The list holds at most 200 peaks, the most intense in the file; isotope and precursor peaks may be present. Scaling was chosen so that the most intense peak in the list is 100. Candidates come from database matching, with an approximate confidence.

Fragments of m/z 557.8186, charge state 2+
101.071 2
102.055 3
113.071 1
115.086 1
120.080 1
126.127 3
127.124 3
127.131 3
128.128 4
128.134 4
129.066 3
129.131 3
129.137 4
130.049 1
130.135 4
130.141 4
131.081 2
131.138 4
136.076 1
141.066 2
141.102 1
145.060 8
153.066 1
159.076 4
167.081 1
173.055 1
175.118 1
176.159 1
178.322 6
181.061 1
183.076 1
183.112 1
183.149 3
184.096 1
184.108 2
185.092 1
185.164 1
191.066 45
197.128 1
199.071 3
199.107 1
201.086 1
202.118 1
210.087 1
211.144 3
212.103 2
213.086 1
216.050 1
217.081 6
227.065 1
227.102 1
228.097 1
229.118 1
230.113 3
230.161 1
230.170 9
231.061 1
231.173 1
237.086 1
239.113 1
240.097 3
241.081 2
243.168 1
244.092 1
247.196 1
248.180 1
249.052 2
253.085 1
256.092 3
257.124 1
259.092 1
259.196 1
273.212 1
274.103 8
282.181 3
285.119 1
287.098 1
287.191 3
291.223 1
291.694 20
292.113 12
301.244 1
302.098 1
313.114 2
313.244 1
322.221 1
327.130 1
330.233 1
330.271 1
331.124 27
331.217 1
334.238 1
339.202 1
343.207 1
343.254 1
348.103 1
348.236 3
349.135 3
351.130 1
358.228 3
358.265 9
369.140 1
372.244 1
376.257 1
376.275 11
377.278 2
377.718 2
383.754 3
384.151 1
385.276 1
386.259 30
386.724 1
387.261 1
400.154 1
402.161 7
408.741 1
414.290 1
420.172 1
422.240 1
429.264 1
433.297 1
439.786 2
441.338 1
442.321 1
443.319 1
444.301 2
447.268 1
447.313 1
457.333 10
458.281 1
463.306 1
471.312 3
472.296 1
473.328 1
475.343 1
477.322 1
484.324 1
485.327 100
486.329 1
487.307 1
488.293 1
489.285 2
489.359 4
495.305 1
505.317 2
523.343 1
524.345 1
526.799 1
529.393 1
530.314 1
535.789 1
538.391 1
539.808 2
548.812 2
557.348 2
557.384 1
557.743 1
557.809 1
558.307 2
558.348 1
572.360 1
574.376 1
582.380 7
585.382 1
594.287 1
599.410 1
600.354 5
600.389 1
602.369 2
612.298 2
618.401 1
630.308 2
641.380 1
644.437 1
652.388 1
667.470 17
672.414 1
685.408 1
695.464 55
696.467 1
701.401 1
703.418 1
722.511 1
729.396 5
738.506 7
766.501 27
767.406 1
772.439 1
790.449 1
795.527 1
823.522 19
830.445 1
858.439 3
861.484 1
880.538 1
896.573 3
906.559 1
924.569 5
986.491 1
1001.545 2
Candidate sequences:
* [+229.1629]-GVVPLAGTDG (0.99)
Modified residues: a TMT 6/10/11-plex tag on the N-terminus
Chemical formula: C46[13C]4H84N11[15N]O16
Calculated mass: 1113.6233 Da
Precursor mass error: -0.6 ppm
Bonds covered: 8 of 9
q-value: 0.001
Protein's organism: Mus musculus
Stretches of unproven order: D9-G10
Peak identities: int AG-CO (101.071); reporter (126.127); reporter (127.124); reporter (127.131); reporter (128.128); reporter (128.134); int AG (129.066); reporter (129.131); reporter (129.137); reporter (130.135); reporter (130.141); int GT-CO (131.081); reporter (131.138); int GT-H2O (141.066); int GT (159.076); y2-H2O (173.055); int PL-CO (183.149); y2 (191.066); int VP (197.128); int TD-H2O (199.071); int PL (211.144); int AGT-H2O (212.103); int TD (217.081); int AGT (230.113); tag ion (230.170); tag ion 13C (231.173); a1 (259.196); y3-H2O (274.103); int PLA (282.181); b1 (287.191); y3 (292.113); y4-H2O (331.124); int PLAG (339.202); y4 (349.135); a2 (358.265); b2 (386.259); b2 13C (387.261); y5-H2O (402.161); y5 (420.172); a3 (457.333); b3 (485.327); b3 13C (486.329); parent-H2O++ (548.812); b4 (582.380); y7-H2O (612.298); y7 (630.308); a5 (667.470); b5 (695.464); b5 13C (696.467); a6 (738.506); b6 (766.501); a7 (795.527); b7 (823.522); a8 (896.573); b8-H2O (906.559); b8 (924.569)

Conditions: Taxonomy: Mus musculus. Recorded for this sample: strain: C57BL/6J; material: quadriceps muscle; extract: TiO2 phosphopeptide enrichment (acetyl-lysine flow-through); sex: female; mixed groups: young, aged, aged + Corylin, pooled reference. For digestion, trypsin was used. The instrument in this experiment was Orbitrap Fusion Lumos.